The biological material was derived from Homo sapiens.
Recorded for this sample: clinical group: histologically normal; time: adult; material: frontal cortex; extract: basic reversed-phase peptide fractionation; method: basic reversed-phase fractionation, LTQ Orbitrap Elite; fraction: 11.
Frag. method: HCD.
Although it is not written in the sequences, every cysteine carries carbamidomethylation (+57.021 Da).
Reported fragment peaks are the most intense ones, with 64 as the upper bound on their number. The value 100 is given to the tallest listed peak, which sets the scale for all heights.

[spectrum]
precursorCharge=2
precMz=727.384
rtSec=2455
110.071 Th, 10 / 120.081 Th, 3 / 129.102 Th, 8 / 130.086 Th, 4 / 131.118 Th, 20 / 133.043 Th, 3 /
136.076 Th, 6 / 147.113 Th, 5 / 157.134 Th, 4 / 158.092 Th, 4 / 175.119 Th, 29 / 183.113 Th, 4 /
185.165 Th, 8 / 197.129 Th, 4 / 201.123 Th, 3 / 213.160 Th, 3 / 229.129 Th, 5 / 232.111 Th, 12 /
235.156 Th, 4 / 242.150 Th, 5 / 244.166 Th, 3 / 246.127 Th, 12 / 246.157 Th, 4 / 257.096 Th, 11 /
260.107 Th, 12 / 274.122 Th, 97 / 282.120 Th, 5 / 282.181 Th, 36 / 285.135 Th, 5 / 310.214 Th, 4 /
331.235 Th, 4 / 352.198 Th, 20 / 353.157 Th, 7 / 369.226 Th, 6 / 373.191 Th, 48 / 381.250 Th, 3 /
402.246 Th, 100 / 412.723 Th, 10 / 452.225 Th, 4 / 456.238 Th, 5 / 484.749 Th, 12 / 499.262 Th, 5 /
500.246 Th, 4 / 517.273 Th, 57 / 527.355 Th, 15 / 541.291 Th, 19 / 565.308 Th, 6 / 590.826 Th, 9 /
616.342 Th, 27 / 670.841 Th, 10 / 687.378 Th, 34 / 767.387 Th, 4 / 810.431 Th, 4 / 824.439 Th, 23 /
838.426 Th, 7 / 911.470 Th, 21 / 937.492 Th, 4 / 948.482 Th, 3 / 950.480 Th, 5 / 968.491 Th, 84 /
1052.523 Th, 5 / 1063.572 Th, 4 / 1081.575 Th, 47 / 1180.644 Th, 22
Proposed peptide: LCVIGSHAVN(+0.98)GVAR
Estimated probability: 0.99
Mods: deamidation on N10
Elemental formula: C61H104N20O19S
Species: Homo sapiens
Measured neutral mass: 1452.753 Da
Ion assignments: 402.246 y4 | 274.122 b2 | 968.491 y10 | 517.273 y5 | 373.191 b3 | 1081.575 y11 | 687.378 y7 | 175.119 y1 | 616.342 y6 | 824.439 y8 | 1180.644 y12 | 911.470 y9 | 541.291 y11(2+) | 246.127 a2 | 484.749 y10(2+) | 232.111 internal CV-28 | 260.107 internal CV | 412.723 y8(2+) | 670.841 y13(2+) | 110.071 Imm-H | 590.826 y12(2+) | 185.165 internal VI-28 | 838.426 b8 | 353.157 internal GSHA | 229.129 y2-17 | 950.480 y10-18 | 456.238 y9(2+) | 1052.523 b10 | 282.120 internal GSH | 937.492 b9 | 246.157 y2 | 158.092 y1-17 | 500.246 y5-17 | 1063.572 y11-18 | 767.387 b7 | 810.431 a8 | 133.043 Imm-C(cam) | 213.160 internal VI